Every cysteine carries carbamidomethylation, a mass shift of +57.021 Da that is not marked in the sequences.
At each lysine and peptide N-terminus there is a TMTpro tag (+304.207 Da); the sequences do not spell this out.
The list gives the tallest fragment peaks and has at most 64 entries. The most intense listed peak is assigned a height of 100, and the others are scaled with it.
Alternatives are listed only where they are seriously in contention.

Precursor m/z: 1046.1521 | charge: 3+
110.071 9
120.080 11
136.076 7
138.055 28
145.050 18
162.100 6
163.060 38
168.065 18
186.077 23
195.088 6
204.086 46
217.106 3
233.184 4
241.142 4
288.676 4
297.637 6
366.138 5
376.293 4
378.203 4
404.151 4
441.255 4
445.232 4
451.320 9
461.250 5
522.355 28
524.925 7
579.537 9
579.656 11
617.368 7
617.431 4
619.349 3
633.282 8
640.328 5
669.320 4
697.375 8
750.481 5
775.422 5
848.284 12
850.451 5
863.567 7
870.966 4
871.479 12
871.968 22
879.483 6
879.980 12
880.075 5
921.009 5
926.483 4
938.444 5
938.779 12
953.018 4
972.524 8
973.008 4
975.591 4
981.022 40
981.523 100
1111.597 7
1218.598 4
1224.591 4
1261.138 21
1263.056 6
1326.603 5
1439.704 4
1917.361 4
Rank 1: VN[Glycan:HexNAc2Hex6]ETEMDIAK - 90%
Formula: C115[13C]14H216N16[15N]4O65S; Calculated mass: 3135.4283 Da; Error: +2.0 ppm; Explained intensity: 34%; Backbone bonds with an ion: 4 of 9; Species: Homo sapiens; Measured neutral mass: 3135.434 Da; Residues the ladder does not order: V1-E3, T4-E5, M6-I8
What each peak is:
110.071 9 none
120.080 11 none
136.076 7 none
138.055 28 HexNAc fragment oxonium
145.050 18 none
162.100 6 none
163.060 38 none
168.065 18 HexNAc-2H2O oxonium
186.077 23 HexNAc-H2O oxonium
195.088 6 none
204.086 46 HexNAc oxonium
217.106 3 none
233.184 4 none
241.142 4 none
288.676 4 none
297.637 6 none
366.138 5 HexHexNAc oxonium
376.293 4 a1
378.203 4 none
404.151 4 none
441.255 4 y5++
445.232 4 none
451.320 9 y1
461.250 5 none
522.355 28 y2
524.925 7 none
579.537 9 none
579.656 11 none
617.368 7 none
617.431 4 y3-H2O
619.349 3 none
633.282 8 none
640.328 5 none
669.320 4 none
697.375 8 none
750.481 5 none
775.422 5 none
848.284 12 none
850.451 5 none
863.567 7 none
870.966 4 none
871.479 12 none
871.968 22 none
879.483 6 Y0++
879.980 12 Y0++ 13C
880.075 5 none
921.009 5 none
926.483 4 none
938.444 5 none
938.779 12 none
953.018 4 none
972.524 8 none
973.008 4 none
975.591 4 none
981.022 40 Y1++
981.523 100 none
1111.597 7 y7
1218.598 4 b8-H2O
1224.591 4 none
1261.138 21 none
1263.056 6 none
1326.603 5 none
1439.704 4 none
1917.361 4 none

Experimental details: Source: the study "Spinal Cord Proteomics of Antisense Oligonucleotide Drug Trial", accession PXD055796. The specimen is from Homo sapiens. Experimental condition: run type: fraction series; material: spinal cord tissue; extract: high-pH reversed-phase peptide fraction; fraction: 54. The peptides result from digestion with trypsin. Fragment spectra were generated by HCD and measured on Orbitrap Astral.